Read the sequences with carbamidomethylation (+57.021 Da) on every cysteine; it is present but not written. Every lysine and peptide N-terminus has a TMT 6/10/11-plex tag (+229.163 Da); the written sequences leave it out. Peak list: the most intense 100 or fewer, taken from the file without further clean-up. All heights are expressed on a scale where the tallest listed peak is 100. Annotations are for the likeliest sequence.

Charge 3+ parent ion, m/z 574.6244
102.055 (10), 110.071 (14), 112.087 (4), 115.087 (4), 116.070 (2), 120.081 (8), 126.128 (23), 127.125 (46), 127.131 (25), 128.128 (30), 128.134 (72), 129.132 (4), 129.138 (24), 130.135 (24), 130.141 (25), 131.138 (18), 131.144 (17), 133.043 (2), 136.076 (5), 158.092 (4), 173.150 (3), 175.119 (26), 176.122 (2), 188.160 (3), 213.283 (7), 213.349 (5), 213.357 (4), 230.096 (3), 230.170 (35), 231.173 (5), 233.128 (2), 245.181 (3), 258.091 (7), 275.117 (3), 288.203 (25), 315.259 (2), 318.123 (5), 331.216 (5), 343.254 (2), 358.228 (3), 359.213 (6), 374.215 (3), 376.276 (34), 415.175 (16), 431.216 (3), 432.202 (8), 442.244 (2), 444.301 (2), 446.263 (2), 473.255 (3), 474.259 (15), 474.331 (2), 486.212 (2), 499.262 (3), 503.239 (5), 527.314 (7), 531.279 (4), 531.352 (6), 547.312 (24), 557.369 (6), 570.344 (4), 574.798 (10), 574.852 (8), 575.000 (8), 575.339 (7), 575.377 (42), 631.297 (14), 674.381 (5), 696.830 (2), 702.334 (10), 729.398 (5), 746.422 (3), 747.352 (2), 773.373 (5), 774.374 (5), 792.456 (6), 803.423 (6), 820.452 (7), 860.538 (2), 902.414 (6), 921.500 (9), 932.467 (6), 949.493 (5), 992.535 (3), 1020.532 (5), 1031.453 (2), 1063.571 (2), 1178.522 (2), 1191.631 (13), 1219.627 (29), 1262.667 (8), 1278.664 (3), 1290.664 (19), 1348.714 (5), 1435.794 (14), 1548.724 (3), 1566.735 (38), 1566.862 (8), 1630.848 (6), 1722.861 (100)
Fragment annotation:
y1 +R 175.119
y3 +PC 432.202
y4 +A 503.239
y6 +GA 631.297
y7 +A 702.334
y8 +A 773.373
y9 +E 902.414
y10 +E 1031.453
y11 +F 1178.522
b1 +T 331.216
b5 820.452
b6 +E 949.493
b7 +A 1020.532
b10 +AGA 1219.627
b11 +A 1290.664
b13^2 +PC 774.374
y1-NH3 158.092
y2-NH3 318.123
y3-NH3 415.175
y4-NH3 486.212
b3-NH3 527.314
b4-NH3 674.381
b5-NH3 803.423
b6-NH3 932.467
a5 792.456
a6 921.500
a7 992.535
a10 1191.631
a11 1262.667
Imm-E 102.055
Imm-R-NH3 112.087
Imm-F 120.081
Imm-C(cam) 133.043
cleaved tag 230.170
tag reporter 126.128
tag reporter 127.125
tag reporter 127.131
tag reporter 128.128
tag reporter 128.134
tag reporter 129.132
tag reporter 129.138
tag reporter 130.135
tag reporter 130.141
tag reporter 131.138
tag reporter 131.144
y1 iso1 176.122
cleaved tag iso1 231.173
Top hit: TGRFEEAAGAAPCR (0.99)
Molecular formula: C69[13C]4H117N22[15N]O23S | Theoretical neutral mass: 1720.8518 Da | Mass error: -0.2 ppm | Intensity explained: 56% | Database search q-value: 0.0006 | Source protein: Transducin beta-like protein 2 (TBL2, Q9Y4P3) | Location: 323-336 | Neutral mass: 1720.851 Da

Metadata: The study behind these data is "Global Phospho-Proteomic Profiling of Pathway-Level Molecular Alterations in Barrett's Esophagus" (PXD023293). The sample under study is from Homo sapiens. Conditions of this sample: material: esophageal biopsy; multiplexed: Barrett's esophagus, paired adjacent normal and non-Barrett's control biopsies. Protease used: trypsin. MS used: Q Exactive HF-X. Charge deconvolution was applied to those fragments whose charge was readable.